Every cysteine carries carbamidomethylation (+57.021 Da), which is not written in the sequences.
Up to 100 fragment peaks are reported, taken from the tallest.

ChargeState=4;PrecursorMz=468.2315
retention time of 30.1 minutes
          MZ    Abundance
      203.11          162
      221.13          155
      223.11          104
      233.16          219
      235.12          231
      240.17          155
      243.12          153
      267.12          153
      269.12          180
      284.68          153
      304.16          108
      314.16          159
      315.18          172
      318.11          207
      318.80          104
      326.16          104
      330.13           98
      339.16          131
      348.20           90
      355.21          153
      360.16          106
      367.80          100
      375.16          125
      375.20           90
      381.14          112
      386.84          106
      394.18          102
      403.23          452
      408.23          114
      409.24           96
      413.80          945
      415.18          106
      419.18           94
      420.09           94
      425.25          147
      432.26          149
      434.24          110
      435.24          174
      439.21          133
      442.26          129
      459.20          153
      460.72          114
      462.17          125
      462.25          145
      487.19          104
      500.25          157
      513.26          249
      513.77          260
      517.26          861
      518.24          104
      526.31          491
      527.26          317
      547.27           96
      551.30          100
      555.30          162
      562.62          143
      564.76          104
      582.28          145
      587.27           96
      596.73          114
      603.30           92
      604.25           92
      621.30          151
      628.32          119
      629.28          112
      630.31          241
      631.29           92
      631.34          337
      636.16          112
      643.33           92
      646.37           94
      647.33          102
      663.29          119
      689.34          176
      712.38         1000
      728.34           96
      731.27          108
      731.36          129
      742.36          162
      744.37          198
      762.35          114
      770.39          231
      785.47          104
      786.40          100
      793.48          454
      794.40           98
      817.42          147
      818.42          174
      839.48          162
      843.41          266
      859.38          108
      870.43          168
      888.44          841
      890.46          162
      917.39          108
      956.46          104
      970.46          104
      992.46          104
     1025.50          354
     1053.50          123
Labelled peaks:
304.16  y2 +ER
403.23  y3 +V
631.34  y5 +LD
817.42  y7 +GE
888.44  y8 +A
1025.50  y9 +H
513.26  y9²⁺
630.31  y11²⁺ +PH
744.37  y13²⁺ +DL
1053.50  b10
527.26  b10²⁺
500.25  y4-H2O
870.43  y8-H2O
621.30  y11-H2O²⁺
629.28  int. PHHAGE
513.77  y9²⁺ 13C
Proposed peptide: DAPVDLPHHAGELDVER
Probability correct: 99%
Runners-up: none
Chemical formula: C80H124N24O28
Mass error: -2.6 ppm
Matched intensity: 23%
Bond coverage: 8 of 16
Species: Caulobacter vibrioides
Neutral mass: 1868.897 Da
Residues the ladder does not order: D1-V4, D5-L6, P7-H8, G11-E12, L13-D14, E16-R17

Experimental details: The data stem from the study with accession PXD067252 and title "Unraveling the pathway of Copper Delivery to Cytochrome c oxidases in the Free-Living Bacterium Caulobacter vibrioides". Organism(s): Caulobacter vibrioides NA1000. Sample conditions: strain: NA1000; material: whole cells. The protease here was trypsin. Which instrument? timsTOF Pro.